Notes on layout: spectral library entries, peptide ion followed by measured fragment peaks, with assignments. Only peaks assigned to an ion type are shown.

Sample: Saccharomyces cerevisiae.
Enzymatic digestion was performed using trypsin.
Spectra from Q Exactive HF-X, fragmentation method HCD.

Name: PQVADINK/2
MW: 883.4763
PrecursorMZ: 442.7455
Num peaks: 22
70.066 999 imm P
84.081 165 imm K-NH3
86.097 237 imm L/I
87.056 51 imm N
129.102 383 y1-H2O
130.086 102 y1-NH3
147.113 184 y1
198.124 175 a2
226.119 710 b2
244.128 70 y2-NH3
261.156 241 y2
286.140 96 internal-VAD
325.186 140 b3
374.239 136 y3
385.213 59 y7-H2O++
434.232 82 parent-NH3++
489.267 50 y4
511.252 167 b5
560.302 172 y5
659.370 269 y6
770.410 88 y7-NH3
787.432 90 y7
Confidence: 99%

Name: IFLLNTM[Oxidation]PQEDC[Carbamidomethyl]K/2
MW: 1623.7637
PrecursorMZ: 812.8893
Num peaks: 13
120.081 200 imm F
227.176 127 internal-LL
233.165 638 a2
261.160 999 b2
307.145 190 y2
374.242 429 b3
758.312 101 y6-H2O
776.319 609 y6
923.371 122 y7
1024.412 148 y8
1138.441 270 y9
1251.518 116 y10
1364.600 110 y11
Confidence: 99%

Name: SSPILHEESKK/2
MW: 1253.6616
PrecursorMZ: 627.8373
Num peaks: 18
110.072 110 imm H
129.103 171 y1-H2O
130.087 101 y1-NH3
147.077 161 a2
147.113 184 y1
175.072 114 b2
254.114 136 b3-H2O
272.125 73 b3
357.215 72 a4
385.209 106 b4
435.738 100 y7++
540.807 999 y9++
584.318 85 y10++
618.833 127 parent-H2O++
620.324 103 y5
757.384 338 y6
870.468 287 y7
1080.603 154 y9
Confidence: 99%